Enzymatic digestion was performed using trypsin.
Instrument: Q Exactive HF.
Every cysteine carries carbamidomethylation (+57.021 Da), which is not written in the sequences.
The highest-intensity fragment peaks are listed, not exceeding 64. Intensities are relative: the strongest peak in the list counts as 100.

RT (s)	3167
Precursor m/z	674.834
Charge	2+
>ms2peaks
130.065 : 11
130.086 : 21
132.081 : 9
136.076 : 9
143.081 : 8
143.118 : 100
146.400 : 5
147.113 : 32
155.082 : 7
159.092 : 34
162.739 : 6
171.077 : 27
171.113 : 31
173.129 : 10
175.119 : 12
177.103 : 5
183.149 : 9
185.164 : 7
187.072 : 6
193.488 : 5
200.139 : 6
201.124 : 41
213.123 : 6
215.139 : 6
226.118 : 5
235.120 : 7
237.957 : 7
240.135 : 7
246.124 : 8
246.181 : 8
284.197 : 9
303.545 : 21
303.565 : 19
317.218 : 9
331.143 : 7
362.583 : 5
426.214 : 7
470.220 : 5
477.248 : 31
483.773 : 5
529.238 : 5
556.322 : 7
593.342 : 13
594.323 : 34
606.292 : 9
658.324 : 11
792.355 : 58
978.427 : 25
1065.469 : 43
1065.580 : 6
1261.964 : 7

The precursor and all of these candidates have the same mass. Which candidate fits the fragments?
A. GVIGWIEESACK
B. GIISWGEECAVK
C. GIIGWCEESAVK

Option B, GIISWGEECAVK.

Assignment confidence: 99%
Assignments: y_1-NH3 130.086; a_2 143.118; y_1 147.113; Imm-W 159.092; b_2 171.113; IS-CO internal 173.129; GE internal 187.072; IS internal 201.124; y_2 246.181; b_3 284.197; y_3 317.218; SWG internal 331.143; y_4 477.248; y_5 606.292; y_7 792.355; y_8 978.427; y_9 1065.469